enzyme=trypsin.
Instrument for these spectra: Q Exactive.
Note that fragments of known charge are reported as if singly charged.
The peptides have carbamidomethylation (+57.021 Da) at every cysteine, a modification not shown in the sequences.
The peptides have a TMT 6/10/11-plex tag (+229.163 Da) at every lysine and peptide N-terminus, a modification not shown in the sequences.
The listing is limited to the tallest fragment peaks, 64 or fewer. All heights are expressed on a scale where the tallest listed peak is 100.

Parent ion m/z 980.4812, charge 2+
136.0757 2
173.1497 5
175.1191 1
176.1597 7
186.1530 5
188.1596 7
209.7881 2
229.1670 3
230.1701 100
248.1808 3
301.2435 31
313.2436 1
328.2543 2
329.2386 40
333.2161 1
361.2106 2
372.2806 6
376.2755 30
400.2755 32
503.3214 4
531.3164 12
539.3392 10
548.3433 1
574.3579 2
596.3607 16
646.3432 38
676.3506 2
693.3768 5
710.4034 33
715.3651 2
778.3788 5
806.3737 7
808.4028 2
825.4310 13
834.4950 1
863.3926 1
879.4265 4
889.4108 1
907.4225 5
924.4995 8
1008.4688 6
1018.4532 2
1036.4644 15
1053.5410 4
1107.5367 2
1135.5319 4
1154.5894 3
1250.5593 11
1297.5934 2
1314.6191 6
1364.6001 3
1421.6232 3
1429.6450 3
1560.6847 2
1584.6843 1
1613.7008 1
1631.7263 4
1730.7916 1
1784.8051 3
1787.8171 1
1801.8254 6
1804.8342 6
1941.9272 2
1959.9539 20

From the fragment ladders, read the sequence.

Precursor m/z 980.4812, charge 2+, neutral mass 1958.948 Da.

The y ions, taken from the C-terminus, build up from water plus a proton (19.018):
y1 376.2755: +357.2577 = K(+229.16)
y2 539.3392: +163.0637 = Y
y3 596.3607: +57.0215 = G
y4 710.4034: +114.0427 = N
y5 825.4310: +115.0276 = D
y6 924.4995: +99.0685 = V
y7 1053.5410: +129.0415 = E
y8 1154.5894: +101.0484 = T
y9 1314.6191: +160.0297 = C(+57.02)
y10 1429.6450: +115.0259 = D
y11 1560.6847: +131.0397 = M
y12 1631.7263: +71.0416 = A
Intact peptide (MH+) less the final y ion: 328.23 = V with the terminal +229.16

b series read N-terminus first; origin at a proton (1.007):
b1 329.2386: +328.2313 = V with the terminal +229.16
b2 400.2755: +71.0369 = A
b3 531.3164: +131.0409 = M
b4 646.3432: +115.0268 = D
b5 806.3737: +160.0305 = C(+57.02)
b6 907.4225: +101.0488 = T
b7 1036.4644: +129.0419 = E
b8 1135.5319: +99.0675 = V
b9 1250.5593: +115.0274 = D
b10 1364.6001: +114.0408 = N
b11 1421.6232: +57.0231 = G
b12 1584.6843: +163.0611 = Y
Gap from the last b ion to MH+ - H2O: 357.26 = K(+229.16)

This spectrum was matched to VAMDCTEVDNGYK, which has a computed mass of 1958.948 Da.

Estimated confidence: secure
Peak assignments: 376.2755 = y1 | 539.3392 = y2 | 596.3607 = y3 | 710.4034 = y4 | 825.4310 = y5 | 924.4995 = y6 | 1053.5410 = y7 | 1154.5894 = y8 | 1314.6191 = y9 | 1429.6450 = y10 | 1560.6847 = y11 | 1631.7263 = y12 | 329.2386 = b1 | 400.2755 = b2 | 531.3164 = b3 | 646.3432 = b4 | 806.3737 = b5 | 907.4225 = b6 | 1036.4644 = b7 | 1135.5319 = b8 | 1250.5593 = b9 | 1364.6001 = b10 | 1421.6232 = b11 | 1584.6843 = b12 | 693.3768 = y4-NH3 | 808.4028 = y5-NH3 | 1297.5934 = y9-NH3 | 1613.7008 = y12-H2O | 889.4108 = b6-H2O | 1018.4532 = b7-H2O | 301.2435 = a1 | 372.2806 = a2 | 503.3214 = a3 | 778.3788 = a5 | 879.4265 = a6 | 1008.4688 = a7 | 1107.5367 = a8 | 1959.9539 = precursor | 136.0757 = imm Y | 230.1701 = tag ion